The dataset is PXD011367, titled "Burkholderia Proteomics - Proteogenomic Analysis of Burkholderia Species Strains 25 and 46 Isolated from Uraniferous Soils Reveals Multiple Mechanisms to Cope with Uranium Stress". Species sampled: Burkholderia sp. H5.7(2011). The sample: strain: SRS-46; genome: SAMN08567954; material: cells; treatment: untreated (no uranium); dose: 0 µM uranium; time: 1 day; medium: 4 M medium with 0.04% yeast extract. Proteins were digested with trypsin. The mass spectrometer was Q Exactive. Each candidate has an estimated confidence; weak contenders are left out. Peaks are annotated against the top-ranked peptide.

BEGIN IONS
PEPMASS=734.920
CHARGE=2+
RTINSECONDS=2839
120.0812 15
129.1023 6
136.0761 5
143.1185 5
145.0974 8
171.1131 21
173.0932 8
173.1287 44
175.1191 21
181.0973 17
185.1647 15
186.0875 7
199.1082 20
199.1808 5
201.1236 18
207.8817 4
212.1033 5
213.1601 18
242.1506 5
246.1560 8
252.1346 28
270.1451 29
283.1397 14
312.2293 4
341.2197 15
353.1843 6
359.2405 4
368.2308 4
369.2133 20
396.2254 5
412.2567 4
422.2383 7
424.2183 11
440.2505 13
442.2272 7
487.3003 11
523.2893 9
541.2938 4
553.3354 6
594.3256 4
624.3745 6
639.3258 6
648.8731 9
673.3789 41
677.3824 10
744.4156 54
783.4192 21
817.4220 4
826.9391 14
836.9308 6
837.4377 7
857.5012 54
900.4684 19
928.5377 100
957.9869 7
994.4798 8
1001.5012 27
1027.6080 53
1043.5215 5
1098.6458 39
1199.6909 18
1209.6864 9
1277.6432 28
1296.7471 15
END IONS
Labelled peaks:
internal AV-CO: 143.1185
a2: 145.0974
internal AV: 171.1131
b2: 173.0932
y1: 175.1191
internal TP-H2O: 181.0973
internal TP: 199.1082
a3: 242.1506
y2: 246.1560
b3-H2O: 252.1346
b3: 270.1451
b4-H2O: 353.1843
y3: 359.2405
internal PTAV: 369.2133
b5-H2O: 424.2183
internal PTAVA: 440.2505
b5: 442.2272
y4: 487.3003
b6-H2O: 523.2893
b6: 541.2938
internal PTAVAL: 553.3354
b7-H2O: 594.3256
y12^2+: 648.8731
y5: 673.3789
y6: 744.4156
y7: 857.5012
y8: 928.5377
y9: 1027.6080
y10: 1098.6458
y11: 1199.6909
y12: 1296.7471
Best hit: ATPTAVALAWQIAR
Confidence: secure
Elemental formula: C67H109N19O18
Theoretical neutral mass: 1467.8198 Da
Bond coverage: 12 of 13
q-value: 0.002
Precursor neutral mass: 1467.825 Da